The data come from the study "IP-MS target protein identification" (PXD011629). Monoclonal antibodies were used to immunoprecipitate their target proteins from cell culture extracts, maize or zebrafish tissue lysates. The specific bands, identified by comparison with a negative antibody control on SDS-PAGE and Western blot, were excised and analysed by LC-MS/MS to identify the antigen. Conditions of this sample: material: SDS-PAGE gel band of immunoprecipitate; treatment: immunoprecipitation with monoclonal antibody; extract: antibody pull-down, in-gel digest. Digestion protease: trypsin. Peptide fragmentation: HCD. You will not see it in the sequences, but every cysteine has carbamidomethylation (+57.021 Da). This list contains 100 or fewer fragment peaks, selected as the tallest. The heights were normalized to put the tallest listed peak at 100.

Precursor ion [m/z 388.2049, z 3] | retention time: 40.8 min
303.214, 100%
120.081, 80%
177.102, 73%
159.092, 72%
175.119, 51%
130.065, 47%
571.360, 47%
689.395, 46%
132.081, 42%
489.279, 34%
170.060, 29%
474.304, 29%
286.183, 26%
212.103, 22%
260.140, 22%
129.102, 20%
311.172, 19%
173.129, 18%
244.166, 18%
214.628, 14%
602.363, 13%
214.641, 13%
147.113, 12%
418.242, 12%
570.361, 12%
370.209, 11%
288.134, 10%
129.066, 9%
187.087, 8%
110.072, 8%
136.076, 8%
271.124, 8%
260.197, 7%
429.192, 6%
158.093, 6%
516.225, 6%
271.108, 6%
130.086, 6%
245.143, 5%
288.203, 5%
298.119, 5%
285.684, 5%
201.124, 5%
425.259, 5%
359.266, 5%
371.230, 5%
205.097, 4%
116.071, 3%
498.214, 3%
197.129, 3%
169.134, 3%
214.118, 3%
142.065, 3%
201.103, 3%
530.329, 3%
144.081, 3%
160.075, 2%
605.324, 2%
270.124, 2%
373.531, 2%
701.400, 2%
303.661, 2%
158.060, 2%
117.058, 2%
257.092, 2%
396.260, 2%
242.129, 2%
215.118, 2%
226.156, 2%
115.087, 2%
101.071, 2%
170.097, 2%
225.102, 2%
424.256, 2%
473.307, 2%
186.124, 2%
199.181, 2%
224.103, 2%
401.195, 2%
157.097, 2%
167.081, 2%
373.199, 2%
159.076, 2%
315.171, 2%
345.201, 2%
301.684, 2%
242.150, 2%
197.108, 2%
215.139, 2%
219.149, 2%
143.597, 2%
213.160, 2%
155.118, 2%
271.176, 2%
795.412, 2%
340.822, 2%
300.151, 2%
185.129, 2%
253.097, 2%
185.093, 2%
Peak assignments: y1 +R 175.119, y2 +K 303.214, y3 +D 418.242, y4 +A 489.279, y4++ 245.143, y5 +I 602.363, y5++ 301.684, y6 +S 689.395, y6++ 345.201, b2 +WT 288.134, y1-NH3 158.093, y2-NH3++ 143.597, b2-H2O 270.124, a2 260.140, imm(W) 159.092
Candidate: WTWSIADKR, confident
Modifications: none | Elemental formula: C54H79N15O14 | Calculated monoisotopic mass: 1161.5931 Da | Error: -0.2 ppm | Explained intensity: 34% | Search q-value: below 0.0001 | Protein match: Very long chain fatty acid elongase 4 (ELOVL4, Q9GZR5) | Precursor neutral mass: 1161.593 Da | Residues the ladder does not order: W1-T2